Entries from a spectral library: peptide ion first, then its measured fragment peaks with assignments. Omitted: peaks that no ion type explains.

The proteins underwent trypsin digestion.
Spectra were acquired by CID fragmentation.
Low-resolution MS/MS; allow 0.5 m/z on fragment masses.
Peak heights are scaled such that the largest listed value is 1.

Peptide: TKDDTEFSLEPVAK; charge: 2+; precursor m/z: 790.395
345.30,0.18 = b3
363.24,0.21 = y7-H2O++
414.32,0.84 = y4
460.11,0.17 = b4
525.25,0.15 = y5-H2O
543.27,0.32 = y5
656.40,0.21 = y6
662.31,0.48 = a6
837.33,0.23 = b7
890.53,0.79 = y8
891.56,0.26 = y8 13C
1019.54,0.56 = y9
1037.46,0.22 = b9
1120.59,0.37 = y10
1121.61,0.18 = y10 13C
1148.50,0.21 = b10-H2O
1166.52,0.81 = b10
1167.58,0.36 = b10 13C
1235.59,0.32 = y11
1236.61,0.15 = y11 13C
1350.62,1.00 = y12
1351.62,0.62 = y12 13C
1362.73,0.26 = b12
1433.66,0.15 = b13
ID confidence: almost certain, 99%

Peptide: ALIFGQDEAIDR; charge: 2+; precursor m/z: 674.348
290.23,0.07 = y2
298.26,0.16 = b3
403.30,0.07 = y3
417.35,0.06 = a4
445.30,0.09 = b4
474.29,0.18 = y4
502.28,0.08 = b5
525.83,0.40 = y9++
582.40,0.86 = y10++
585.31,0.11 = y5-H2O
718.38,0.25 = y6
719.48,0.05 = y6 13C
745.44,0.05 = b7
829.42,0.05 = y7-NH3
846.45,0.28 = y7
847.43,0.06 = y7 13C
874.39,0.08 = b8
886.49,0.05 = y8-NH3
903.42,1.00 = y8
904.47,0.26 = y8 13C
945.49,0.05 = b9
1050.50,0.85 = y9
1051.49,0.24 = y9 13C
1058.54,0.07 = b10
1163.55,0.12 = y10
ID confidence: almost certain, 99%